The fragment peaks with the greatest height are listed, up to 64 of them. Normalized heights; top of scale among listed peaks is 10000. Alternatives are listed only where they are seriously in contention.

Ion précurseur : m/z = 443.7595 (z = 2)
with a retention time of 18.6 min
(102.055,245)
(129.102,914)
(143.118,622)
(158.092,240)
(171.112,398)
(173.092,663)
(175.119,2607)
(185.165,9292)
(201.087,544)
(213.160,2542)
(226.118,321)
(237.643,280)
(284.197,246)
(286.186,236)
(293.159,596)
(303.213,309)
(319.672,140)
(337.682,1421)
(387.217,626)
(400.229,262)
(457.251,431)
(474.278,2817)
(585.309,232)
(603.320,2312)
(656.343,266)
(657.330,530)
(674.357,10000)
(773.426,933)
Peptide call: LVAEGNKR, 99%
Chemical formula: C37H67N13O12 | Calculated mass: 885.5032 Da | Share of listed intensity explained: 97% | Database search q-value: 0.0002 | Precursor neutral mass: 885.504 Da
Marked peaks:
mz,ion
175.119,y(1)
303.213,y(2)
474.278,y(4)
237.643,y(4)++
603.320,y(5)
674.357,y(6)
337.682,y(6)++
773.426,y(7)
387.217,y(7)++
213.160,b(2)
284.197,b(3)
158.092,y(1)-NH3
286.186,y(2)-NH3
400.229,y(3)-NH3
457.251,y(4)-NH3
585.309,y(5)-H2O
293.159,y(5)-H2O++
656.343,y(6)-H2O
657.330,y(6)-NH3
185.165,a(2)
143.118,int(VA-CO)
171.112,int(VA)
173.092,int(AE-CO)
201.087,int(AE)
102.055,imm. E

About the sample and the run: Sample from Synechococcus elongatus PCC 7942 = FACHB-805. Sample conditions: strain: PCC 7942; material: isolated thylakoid membranes; genotype: wild type; medium: BG11; treatment: growth light (40 µmol photons m-2 s-1); time: 14 days. Proteins were proteolysed with trypsin. Instrument = Q Exactive.